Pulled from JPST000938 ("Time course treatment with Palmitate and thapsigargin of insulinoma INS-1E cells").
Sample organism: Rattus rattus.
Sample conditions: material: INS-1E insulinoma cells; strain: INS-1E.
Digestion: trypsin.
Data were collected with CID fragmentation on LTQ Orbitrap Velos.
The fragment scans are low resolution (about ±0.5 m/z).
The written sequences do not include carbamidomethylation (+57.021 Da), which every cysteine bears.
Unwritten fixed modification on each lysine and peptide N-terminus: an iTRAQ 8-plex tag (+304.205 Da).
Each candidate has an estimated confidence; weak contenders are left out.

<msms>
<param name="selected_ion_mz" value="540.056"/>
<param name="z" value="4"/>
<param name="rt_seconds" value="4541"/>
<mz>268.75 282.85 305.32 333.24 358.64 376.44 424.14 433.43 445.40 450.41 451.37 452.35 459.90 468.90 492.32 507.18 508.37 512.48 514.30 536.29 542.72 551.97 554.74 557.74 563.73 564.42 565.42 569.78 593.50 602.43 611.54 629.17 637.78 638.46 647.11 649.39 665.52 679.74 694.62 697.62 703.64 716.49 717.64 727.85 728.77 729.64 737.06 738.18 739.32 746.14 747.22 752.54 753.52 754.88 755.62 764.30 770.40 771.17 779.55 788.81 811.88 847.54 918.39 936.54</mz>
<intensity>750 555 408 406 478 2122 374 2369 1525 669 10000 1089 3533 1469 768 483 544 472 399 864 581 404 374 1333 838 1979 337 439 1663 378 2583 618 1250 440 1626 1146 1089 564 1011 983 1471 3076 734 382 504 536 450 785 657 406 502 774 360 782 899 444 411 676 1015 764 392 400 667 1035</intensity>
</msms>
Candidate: ACIDTALENLSTLK, 99%
Modified residues: only the fixed ones
Chemical formula: C79[13C]14H161N23[15N]2O30S
Matched intensity: 45%
Backbone bonds with an ion: 9 of 13
From protein: Fatty acid synthase (Fasn, P12785)
Residues: 1221-1234
Annotated peaks: 376.44 = b1 | 451.37 = y1 | 452.35 = y1 13C | 468.90 = b6²⁺ | 508.37 = a2 | 536.29 = b2 | 564.42 = y2 | 565.42 = y2 13C | 611.54 = y8²⁺ | 647.11 = y9²⁺ or b9²⁺ | 649.39 = b3 | 665.52 = y3 | 694.62 = b10-H2O²⁺ | 697.62 = y10²⁺ | 703.64 = b10²⁺ | 752.54 = y4 | 753.52 = y4 13C | 936.54 = b6